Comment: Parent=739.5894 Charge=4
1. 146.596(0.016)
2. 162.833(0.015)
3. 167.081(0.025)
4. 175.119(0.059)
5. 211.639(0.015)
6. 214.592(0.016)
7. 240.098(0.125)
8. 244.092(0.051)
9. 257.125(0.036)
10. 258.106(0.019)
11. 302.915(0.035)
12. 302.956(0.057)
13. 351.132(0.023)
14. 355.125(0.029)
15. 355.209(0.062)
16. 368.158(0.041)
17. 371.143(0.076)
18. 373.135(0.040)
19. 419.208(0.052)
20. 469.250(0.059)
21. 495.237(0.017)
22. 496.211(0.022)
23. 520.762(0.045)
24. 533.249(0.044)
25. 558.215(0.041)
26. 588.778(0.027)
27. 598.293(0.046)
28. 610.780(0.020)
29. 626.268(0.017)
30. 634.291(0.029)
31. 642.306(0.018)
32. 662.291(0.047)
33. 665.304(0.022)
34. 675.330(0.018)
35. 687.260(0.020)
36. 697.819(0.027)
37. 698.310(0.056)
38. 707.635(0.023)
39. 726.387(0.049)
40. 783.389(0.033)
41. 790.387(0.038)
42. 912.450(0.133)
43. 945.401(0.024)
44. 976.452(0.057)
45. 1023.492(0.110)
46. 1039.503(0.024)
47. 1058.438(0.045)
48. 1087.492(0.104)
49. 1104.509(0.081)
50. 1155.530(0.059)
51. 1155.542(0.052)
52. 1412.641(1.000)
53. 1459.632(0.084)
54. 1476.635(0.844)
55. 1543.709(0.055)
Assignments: y1+ 175.119; b3+ 371.143; y9++ 588.778; y6+ 783.389; y8+ 1039.503; b18++ 1155.530; y12-NH3+ 1543.709
Peptide matches: {"(pyro)-QMQQQQQQQQQQQQHQQHQQTNR": "90%"}
Modified residues: cyclisation to pyroglutamate on the N-terminus
Elemental formula: C116H183N47O43S
Calculated mass: 2954.3299 Da
Precursor mass error: -0.5 ppm
Matched intensity: 8%
Bonds covered: 6 of 22

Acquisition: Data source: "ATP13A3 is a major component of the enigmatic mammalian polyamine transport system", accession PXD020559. The sample originates from Cricetulus griseus. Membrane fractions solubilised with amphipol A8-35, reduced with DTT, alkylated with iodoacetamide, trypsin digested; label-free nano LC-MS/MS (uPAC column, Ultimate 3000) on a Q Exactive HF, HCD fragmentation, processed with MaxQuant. Sample details: strain: CHO cells; material: cells; extract: membrane fraction. The digesting enzyme was trypsin. Data were collected on Q Exactive HF. Note that fragments of known charge are reported as if singly charged.